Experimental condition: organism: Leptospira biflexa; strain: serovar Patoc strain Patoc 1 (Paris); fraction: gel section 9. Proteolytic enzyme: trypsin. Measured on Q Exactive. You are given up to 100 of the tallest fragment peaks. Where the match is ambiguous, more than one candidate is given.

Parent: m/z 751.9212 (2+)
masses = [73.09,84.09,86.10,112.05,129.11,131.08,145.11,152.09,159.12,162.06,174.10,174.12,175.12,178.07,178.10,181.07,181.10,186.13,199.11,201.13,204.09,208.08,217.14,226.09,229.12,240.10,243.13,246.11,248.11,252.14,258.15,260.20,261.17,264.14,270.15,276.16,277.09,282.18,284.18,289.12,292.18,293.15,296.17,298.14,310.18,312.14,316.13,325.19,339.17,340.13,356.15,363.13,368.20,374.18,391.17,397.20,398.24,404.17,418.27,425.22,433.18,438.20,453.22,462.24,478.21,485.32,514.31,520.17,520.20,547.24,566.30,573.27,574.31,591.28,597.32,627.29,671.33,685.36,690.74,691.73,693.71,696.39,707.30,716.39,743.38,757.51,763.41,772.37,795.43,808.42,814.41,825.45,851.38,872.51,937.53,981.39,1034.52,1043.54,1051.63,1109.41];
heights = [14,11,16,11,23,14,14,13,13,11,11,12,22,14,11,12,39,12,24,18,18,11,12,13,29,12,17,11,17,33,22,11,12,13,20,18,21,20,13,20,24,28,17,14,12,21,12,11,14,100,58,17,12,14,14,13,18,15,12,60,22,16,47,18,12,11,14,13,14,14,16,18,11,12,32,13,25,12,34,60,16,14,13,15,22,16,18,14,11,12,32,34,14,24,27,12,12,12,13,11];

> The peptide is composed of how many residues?
It has 13 residues.

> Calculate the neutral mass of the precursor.
1501.828 Da, the result of (m/z minus 1.00728) times 2.

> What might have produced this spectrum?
{"[-17.0265]-QNNLILQVGHVER": "very high"}

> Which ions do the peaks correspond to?
imm L/I = 86.10, y1 = 175.12, b2-H2O = 208.08, b2 = 226.09, a3 = 312.14, b3 = 340.13, a4 = 425.22, b4 = 453.22, b5 = 566.30, y5 = 597.32, y6 = 696.39, y8 = 937.53

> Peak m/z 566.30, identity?
Peak at m/z 566.30, assigned b5: the first 5 residues (QNNLI), charge 1+.

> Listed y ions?
y1, y5, y6 and y8.

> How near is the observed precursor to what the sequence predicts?
From the calculated m/z, 751.9073, an error of +18.4 ppm follows.

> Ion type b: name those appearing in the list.
b2, b3, b4 and b5.